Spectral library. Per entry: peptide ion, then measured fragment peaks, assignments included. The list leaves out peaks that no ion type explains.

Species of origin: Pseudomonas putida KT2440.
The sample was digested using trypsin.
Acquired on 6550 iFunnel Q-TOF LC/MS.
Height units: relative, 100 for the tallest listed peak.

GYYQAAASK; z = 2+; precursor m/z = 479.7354
<peaks>
193.097 100% a2
738.377 57% y7
221.092 47% b2
136.075 45% imm. Y
447.256 36% y5
369.697 26% y7²⁺
234.144 26% y2
575.313 26% y6
129.101 20% y1-H2O
305.181 9% y3
147.110 8% y1
292.128 8% internal YQ
376.221 7% y4
451.223 7% y8²⁺
583.251 6% b5
130.085 5% y1-NH3
512.213 5% b4
384.154 5% b3
558.280 4% y6-NH3
216.135 4% y2-H2O
288.158 4% y6²⁺
</peaks>
Posterior probability: 0.90

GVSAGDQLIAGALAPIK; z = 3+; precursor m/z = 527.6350
<peaks>
86.096 100% imm. L/I
740.466 38% y8
669.428 25% y7
244.128 23% b3
357.249 20% y3
72.081 13% imm. V
428.286 11% y4
710.344 9% b8-H2O
612.408 7% y6
301.115 7% internal GDQ
853.549 6% y9
728.355 6% b8
841.439 5% b9
169.097 5% internal AP
966.623 5% y10
242.147 4% internal QL
297.156 4% b4-H2O
</peaks>
Posterior probability: 0.99